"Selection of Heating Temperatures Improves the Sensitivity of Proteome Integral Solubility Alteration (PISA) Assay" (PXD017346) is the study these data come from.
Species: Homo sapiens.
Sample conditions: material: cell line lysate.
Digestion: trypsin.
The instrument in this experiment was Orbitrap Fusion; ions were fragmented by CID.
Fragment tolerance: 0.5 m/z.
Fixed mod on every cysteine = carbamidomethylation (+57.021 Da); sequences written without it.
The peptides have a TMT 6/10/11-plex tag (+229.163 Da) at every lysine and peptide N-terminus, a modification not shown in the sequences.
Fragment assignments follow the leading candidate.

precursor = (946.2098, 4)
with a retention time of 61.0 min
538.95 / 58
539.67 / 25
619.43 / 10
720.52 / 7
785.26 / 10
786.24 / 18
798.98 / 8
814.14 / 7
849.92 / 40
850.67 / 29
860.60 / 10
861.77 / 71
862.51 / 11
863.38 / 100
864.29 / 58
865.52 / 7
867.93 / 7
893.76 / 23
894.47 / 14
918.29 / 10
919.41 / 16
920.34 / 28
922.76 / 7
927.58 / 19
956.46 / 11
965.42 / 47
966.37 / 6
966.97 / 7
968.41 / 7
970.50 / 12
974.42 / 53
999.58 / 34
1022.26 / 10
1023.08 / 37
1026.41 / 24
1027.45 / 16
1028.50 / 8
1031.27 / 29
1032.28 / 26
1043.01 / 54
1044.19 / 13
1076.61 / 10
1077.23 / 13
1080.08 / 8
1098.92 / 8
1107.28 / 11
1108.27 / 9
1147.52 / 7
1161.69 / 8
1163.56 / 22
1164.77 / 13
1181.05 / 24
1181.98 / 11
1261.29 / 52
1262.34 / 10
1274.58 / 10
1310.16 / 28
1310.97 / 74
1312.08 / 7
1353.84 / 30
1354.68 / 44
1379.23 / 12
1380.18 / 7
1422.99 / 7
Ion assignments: 619.43: y3, 863.38: y5, 1026.41: y6, 1163.56: y7, 970.50: y14++, 1043.01: y16++, 1107.28: y17++, 1181.05: y18++, 1353.84: y20++, 1023.08: y23+++, 1076.61: b7, 538.95: b7++, 785.26: b10++, 849.92: b11++, 965.42: b14++, 1031.27: b15++, 1310.16: b20++, 956.46: b14-H2O++, 864.29: y5 M+1, 1027.45: y6 M+1
Best hit: RISEVFDCWFESGSMPYAQVHYPFENK (near certain)
Mods: only the fixed ones; Formula: C168[13C]8H251N39[15N]2O48S2; Bonds covered: 12 of 26; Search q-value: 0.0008; Protein's organism: Homo sapiens; Precursor neutral mass: 3780.810 Da; Termini: one end was not made by the enzyme